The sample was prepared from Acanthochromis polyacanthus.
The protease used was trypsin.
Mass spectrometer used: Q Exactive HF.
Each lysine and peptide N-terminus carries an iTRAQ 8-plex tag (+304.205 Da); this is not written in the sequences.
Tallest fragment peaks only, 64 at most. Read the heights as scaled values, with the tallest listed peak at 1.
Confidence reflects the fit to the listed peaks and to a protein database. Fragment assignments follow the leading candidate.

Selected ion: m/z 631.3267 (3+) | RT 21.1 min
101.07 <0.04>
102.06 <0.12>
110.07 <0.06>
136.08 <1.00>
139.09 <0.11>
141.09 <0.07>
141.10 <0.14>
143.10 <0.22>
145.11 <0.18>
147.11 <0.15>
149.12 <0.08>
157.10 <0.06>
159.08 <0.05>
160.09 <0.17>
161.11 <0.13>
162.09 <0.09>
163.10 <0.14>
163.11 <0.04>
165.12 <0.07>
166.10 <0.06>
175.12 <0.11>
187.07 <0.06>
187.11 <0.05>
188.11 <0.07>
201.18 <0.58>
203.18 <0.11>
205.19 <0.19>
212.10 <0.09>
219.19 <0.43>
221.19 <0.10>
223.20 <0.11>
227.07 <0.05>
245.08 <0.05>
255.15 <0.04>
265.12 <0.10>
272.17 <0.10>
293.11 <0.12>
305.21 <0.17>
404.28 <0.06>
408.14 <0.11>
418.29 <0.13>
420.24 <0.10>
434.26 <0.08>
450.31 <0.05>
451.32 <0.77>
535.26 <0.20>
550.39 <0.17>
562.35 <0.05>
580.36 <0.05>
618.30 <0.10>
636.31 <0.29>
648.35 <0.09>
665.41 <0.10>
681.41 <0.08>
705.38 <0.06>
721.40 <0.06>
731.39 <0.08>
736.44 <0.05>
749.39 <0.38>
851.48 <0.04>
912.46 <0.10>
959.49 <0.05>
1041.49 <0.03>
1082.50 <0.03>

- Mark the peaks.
  y1 (451.32), y2 (550.39), y3 (665.41), y4 (736.44), y5 (851.48), b1 (420.24), b2 (535.26), b3 (636.31), b4 (749.39), b5 (912.46), b6 (1041.49), b3-H2O (618.30), b4-H2O (731.39), a4 (721.40), int. YED (408.14), immonium E (102.06), immonium Y (136.08), cleaved tag (305.21)

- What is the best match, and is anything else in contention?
  * DDTIYEDADVK, very high, 99%

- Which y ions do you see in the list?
  y1, y2, y3, y4 and y5.

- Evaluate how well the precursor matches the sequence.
  The theoretical m/z is 631.3297, which gives an error of -4.7 ppm.